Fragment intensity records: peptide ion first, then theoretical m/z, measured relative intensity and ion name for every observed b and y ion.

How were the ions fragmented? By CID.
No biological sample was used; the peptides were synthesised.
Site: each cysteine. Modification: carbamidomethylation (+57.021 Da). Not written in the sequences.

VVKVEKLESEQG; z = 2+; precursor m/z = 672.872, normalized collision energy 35
1) mz[199.144] = 2 "b2"
2) mz[204.098] = 3 "y2"
3) mz[327.239] = 5 "b3"
4) mz[333.140] = 1 "y3"
5) mz[398.768] = 3 "b7++"
6) mz[420.173] = 7 "y4"
7) mz[426.307] = 19 "b4"
8) mz[460.222] = 4 "y8++"
9) mz[506.806] = 2 "b9++"
10) mz[509.756] = 3 "y9++"
11) mz[549.215] = 6 "y5"
12) mz[555.350] = 14 "b5"
13) mz[571.327] = 3 "b10++"
14) mz[573.804] = 100 "y10++"
15) mz[623.338] = 14 "y11++"
16) mz[635.356] = 39 "b11++"
17) mz[662.299] = 4 "y6"
18) mz[683.445] = 5 "b6"
19) mz[790.394] = 15 "y7"
20) mz[796.529] = 16 "b7"
21) mz[919.437] = 32 "y8"
22) mz[925.572] = 33 "b8"
23) mz[1012.604] = 7 "b9"
24) mz[1018.505] = 45 "y9"
25) mz[1141.646] = 23 "b10"
26) mz[1146.600] = 14 "y10"

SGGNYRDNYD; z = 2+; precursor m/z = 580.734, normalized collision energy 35
1) mz[202.082] = 2 "b3"
2) mz[297.108] = 19 "y2"
3) mz[316.125] = 3 "b4"
4) mz[411.151] = 2 "y3"
5) mz[432.683] = 2 "b8++"
6) mz[479.188] = 6 "b5"
7) mz[480.196] = 3 "y7++"
8) mz[508.707] = 14 "y8++"
9) mz[514.215] = 100 "b9++"
10) mz[526.178] = 3 "y4"
11) mz[537.218] = 2 "y9++"
12) mz[635.290] = 10 "b6"
13) mz[682.279] = 12 "y5"
14) mz[750.317] = 7 "b7"
15) mz[845.342] = 9 "y6"
16) mz[864.359] = 29 "b8"
17) mz[959.385] = 3 "y7"
18) mz[1016.407] = 3 "y8"
19) mz[1027.423] = 3 "b9"

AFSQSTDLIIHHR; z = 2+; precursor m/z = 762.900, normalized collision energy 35
1) mz[306.145] = 3 "b3"
2) mz[312.178] = 22 "y2"
3) mz[394.748] = 2 "y6++"
4) mz[434.203] = 4 "b4"
5) mz[449.237] = 93 "y3"
6) mz[452.262] = 1 "y7++"
7) mz[502.785] = 8 "y8++"
8) mz[521.235] = 5 "b5"
9) mz[546.301] = 8 "y9++"
10) mz[562.321] = 100 "y4"
11) mz[610.331] = 13 "y10++"
12) mz[622.283] = 3 "b6"
13) mz[653.847] = 87 "y11++"
14) mz[675.405] = 46 "y5"
15) mz[727.381] = 17 "y12++"
16) mz[737.310] = 28 "b7"
17) mz[788.489] = 77 "y6"
18) mz[850.394] = 22 "b8"
19) mz[903.516] = 27 "y7"
20) mz[963.478] = 21 "b9"
21) mz[1004.564] = 29 "y8"
22) mz[1076.562] = 16 "b10"
23) mz[1091.596] = 37 "y9"
24) mz[1213.621] = 41 "b11"
25) mz[1219.654] = 5 "y10"
26) mz[1306.686] = 9 "y11"
27) mz[1350.680] = 23 "b12"

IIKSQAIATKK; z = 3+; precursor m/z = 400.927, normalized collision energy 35
1) mz[147.113] = 7 "y1"
2) mz[188.631] = 4 "y3++"
3) mz[224.150] = 4 "y4++"
4) mz[227.175] = 12 "b2"
5) mz[275.208] = 3 "y2"
6) mz[280.692] = 9 "y5++"
7) mz[285.684] = 3 "b5++"
8) mz[316.211] = 10 "y6++"
9) mz[321.203] = 12 "b6++"
10) mz[355.270] = 6 "b3"
11) mz[376.255] = 13 "y3"
12) mz[377.745] = 14 "b7++"
13) mz[380.240] = 15 "y7++"
14) mz[413.263] = 1 "b8++"
15) mz[423.756] = 8 "y8++"
16) mz[442.302] = 4 "b4"
17) mz[447.293] = 54 "y4"
18) mz[463.787] = 15 "b9++"
19) mz[487.803] = 100 "y9++"
20) mz[527.835] = 14 "b10++"
21) mz[544.345] = 48 "y10++"
22) mz[560.377] = 13 "y5"
23) mz[570.361] = 5 "b5"
24) mz[631.414] = 5 "y6"
25) mz[641.398] = 26 "b6"
26) mz[754.482] = 2 "b7"
27) mz[846.504] = 4 "y8"
28) mz[926.567] = 1 "b9"

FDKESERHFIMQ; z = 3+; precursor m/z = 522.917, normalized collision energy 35
1) mz[260.624] = 1 "b4++"
2) mz[263.103] = 1 "b2"
3) mz[278.117] = 17 "y2"
4) mz[391.198] = 2 "b3"
5) mz[416.218] = 4 "y6++"
6) mz[446.712] = 2 "b7++"
7) mz[515.241] = 3 "b8++"
8) mz[538.269] = 1 "y4"
9) mz[588.777] = 19 "y9++"
10) mz[645.317] = 71 "b10++"
11) mz[652.824] = 13 "y10++"
12) mz[675.328] = 4 "y5"
13) mz[710.338] = 6 "y11++"
14) mz[710.838] = 100 "b11++"
15) mz[736.315] = 2 "b6"

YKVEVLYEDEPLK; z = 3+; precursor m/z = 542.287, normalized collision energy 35
1) mz[243.650] = 2 "y4++"
2) mz[260.197] = 2 "y2"
3) mz[292.166] = 5 "b2"
4) mz[301.163] = 2 "y5++"
5) mz[310.176] = 2 "b5++"
6) mz[357.250] = 19 "y3"
7) mz[365.685] = 5 "y6++"
8) mz[366.718] = 40 "b6++"
9) mz[391.234] = 2 "b3"
10) mz[447.216] = 100 "y7++"
11) mz[448.250] = 57 "b7++"
12) mz[486.292] = 10 "y4"
13) mz[503.758] = 25 "y8++"
14) mz[512.771] = 30 "b8++"
15) mz[520.277] = 10 "b4"
16) mz[553.292] = 3 "y9++"
17) mz[570.285] = 8 "b9++"
18) mz[601.319] = 43 "y5"
19) mz[619.345] = 34 "b5"
20) mz[634.806] = 8 "b10++"
21) mz[667.348] = 5 "y11++"
22) mz[683.332] = 6 "b11++"
23) mz[730.362] = 74 "y6"
24) mz[731.395] = 21 "y12++"
25) mz[732.429] = 61 "b6"
26) mz[739.874] = 16 "b12++"
27) mz[893.425] = 64 "y7"
28) mz[895.492] = 13 "b7"
29) mz[1006.509] = 2 "y8"

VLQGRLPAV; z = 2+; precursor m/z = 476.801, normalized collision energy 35
1) mz[213.160] = 25 "b2"
2) mz[286.176] = 29 "y3"
3) mz[341.218] = 21 "b3"
4) mz[370.724] = 100 "y7++"
5) mz[382.742] = 8 "b7++"
6) mz[398.240] = 1 "b4"
7) mz[399.260] = 6 "y4"
8) mz[418.261] = 56 "b8++"
9) mz[427.266] = 20 "y8++"
10) mz[554.341] = 7 "b5"
11) mz[555.361] = 4 "y5"
12) mz[612.383] = 52 "y6"
13) mz[667.425] = 43 "b6"
14) mz[740.441] = 68 "y7"
15) mz[835.515] = 6 "b8"
16) mz[853.525] = 1 "y8"

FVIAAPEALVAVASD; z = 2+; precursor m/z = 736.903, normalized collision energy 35
1) mz[221.077] = 7 "y2"
2) mz[247.144] = 8 "b2"
3) mz[292.114] = 31 "y3"
4) mz[360.228] = 9 "b3"
5) mz[391.182] = 10 "y4"
6) mz[431.265] = 14 "b4"
7) mz[462.219] = 35 "y5"
8) mz[502.302] = 57 "b5"
9) mz[561.288] = 37 "y6"
10) mz[599.355] = 3 "b6"
11) mz[674.372] = 18 "y7"
12) mz[728.398] = 8 "b7"
13) mz[799.435] = 18 "b8"
14) mz[912.519] = 47 "b9"
15) mz[971.504] = 93 "y10"
16) mz[1011.587] = 61 "b10"
17) mz[1042.542] = 21 "y11"
18) mz[1082.625] = 27 "b11"
19) mz[1113.579] = 13 "y12"
20) mz[1181.693] = 100 "b12"
21) mz[1226.663] = 5 "y13"
22) mz[1252.730] = 27 "b13"